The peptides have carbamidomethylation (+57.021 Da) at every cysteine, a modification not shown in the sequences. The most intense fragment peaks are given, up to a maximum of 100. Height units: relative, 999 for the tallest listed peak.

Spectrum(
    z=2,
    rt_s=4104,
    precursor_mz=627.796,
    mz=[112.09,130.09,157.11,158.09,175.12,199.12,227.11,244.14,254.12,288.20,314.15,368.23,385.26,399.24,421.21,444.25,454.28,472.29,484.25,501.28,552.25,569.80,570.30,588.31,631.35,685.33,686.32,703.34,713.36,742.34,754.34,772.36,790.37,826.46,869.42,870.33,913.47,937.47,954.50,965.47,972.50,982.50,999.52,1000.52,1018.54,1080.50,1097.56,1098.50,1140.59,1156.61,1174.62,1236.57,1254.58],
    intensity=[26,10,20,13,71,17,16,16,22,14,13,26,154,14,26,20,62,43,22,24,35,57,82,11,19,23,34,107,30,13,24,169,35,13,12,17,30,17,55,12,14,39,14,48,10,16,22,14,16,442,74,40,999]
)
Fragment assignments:
  175.12 y1+
  288.20 y2+
  385.26 y3+
  552.25 y4+
  1098.50 y10+
  244.14 b2+
  444.25 b4+
  501.28 b5+
  588.31 b6+
  703.34 b7+
  870.33 b8+
  158.09 y1-NH3+
  368.23 y3-NH3+
  454.28 y4-H3PO4+
  713.36 y7-H3PO4+
  826.46 y8-H3PO4+
  913.47 y9-H3PO4+
  1000.52 y10-H3PO4+
  227.11 b2-NH3+
  314.15 b3-NH3+
  484.25 b5-NH3+
  570.30 b6-H2O+
  685.33 b7-H2O+
  686.32 b7-NH3+
  772.36 b8-H3PO4+
  869.42 b9-H3PO4+
  982.50 b10-H3PO4+
  1254.58 prec+
  112.09 immonium R-NH3
Proposed peptides:
  RSSLGSDS[Phospho]PLR 99%
PTMs: phosphorylation on S8
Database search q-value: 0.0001
Precursor neutral mass: 1253.577 Da
Order not shown by the fragments: S3-L4

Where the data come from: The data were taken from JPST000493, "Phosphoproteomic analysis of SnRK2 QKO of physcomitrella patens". Conditions of this sample: organism: Physcomitrella patens. Peptides were produced with trypsin as the protease. Mass spectrometer: TripleTOF 5600.